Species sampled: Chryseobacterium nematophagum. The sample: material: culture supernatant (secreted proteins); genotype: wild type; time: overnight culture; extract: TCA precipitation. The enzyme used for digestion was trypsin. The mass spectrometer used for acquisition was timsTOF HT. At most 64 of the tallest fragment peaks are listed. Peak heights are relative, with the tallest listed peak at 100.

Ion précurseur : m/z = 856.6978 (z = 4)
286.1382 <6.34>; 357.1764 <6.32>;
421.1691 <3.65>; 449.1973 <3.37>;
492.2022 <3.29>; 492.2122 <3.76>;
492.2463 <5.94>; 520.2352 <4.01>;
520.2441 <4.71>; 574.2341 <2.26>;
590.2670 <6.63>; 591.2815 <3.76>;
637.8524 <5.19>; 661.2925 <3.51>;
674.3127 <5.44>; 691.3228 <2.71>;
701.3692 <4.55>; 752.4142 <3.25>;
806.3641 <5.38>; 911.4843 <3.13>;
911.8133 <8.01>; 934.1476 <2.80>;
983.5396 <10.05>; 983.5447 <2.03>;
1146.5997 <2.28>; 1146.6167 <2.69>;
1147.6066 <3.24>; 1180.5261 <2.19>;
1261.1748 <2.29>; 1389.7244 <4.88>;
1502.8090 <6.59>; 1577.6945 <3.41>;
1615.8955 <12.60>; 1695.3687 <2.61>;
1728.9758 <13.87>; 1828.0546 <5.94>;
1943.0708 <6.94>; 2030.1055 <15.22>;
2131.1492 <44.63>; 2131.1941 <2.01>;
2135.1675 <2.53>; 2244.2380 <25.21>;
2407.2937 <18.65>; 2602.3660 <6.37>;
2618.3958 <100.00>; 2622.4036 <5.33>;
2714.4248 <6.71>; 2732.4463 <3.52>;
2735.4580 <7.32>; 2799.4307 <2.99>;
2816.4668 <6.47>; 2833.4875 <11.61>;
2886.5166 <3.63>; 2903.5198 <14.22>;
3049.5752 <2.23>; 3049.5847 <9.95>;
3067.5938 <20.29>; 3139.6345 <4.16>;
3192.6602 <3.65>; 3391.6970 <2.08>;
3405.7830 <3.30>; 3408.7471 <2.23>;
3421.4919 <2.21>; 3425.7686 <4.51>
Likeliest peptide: VDAAYATNPNYITSDVIIIDKYPGKGNQNLR
Assignment confidence: 99%
Other possibilities: nothing close
Theoretical neutral mass: 3422.7470 Da
Mass error: +4.4 ppm
Matched intensity: 77%
Cleavages seen: 21 of 30
Organism: Chryseobacterium nematophagum
Neutral mass: 3422.762 Da
Order taken from the database: V1-A3, P23-K25, G26-R31
Labelled peaks: 701.3692 y6; 983.5396 y9; 1146.5997 y10; 637.8524 y11++; 1389.7244 y12; 1502.8090 y13; 1615.8955 y14; 1728.9758 y15; 1828.0546 y16; 1943.0708 y17; 2030.1055 y18; 2131.1492 y19; 2244.2380 y20; 2407.2937 y21; 1261.1748 y22++; 2618.3958 y23; 2732.4463 y24; 911.4843 y24+++; 2833.4875 y25; 3067.5938 y27; 286.1382 b3; 357.1764 b4; 520.2441 b5; 591.2815 b6; 806.3641 b8; 1180.5261 b11; 2714.4248 y24-H2O; 2816.4668 y25-NH3; 2886.5166 y26-H2O; 3049.5752 y27-H2O; 3192.6602 y29-NH3; 674.3127 b7-H2O; 492.2463 a5; 421.1691 int DAAY; 911.8133 y24+++ iso1; 1147.6066 y10 iso1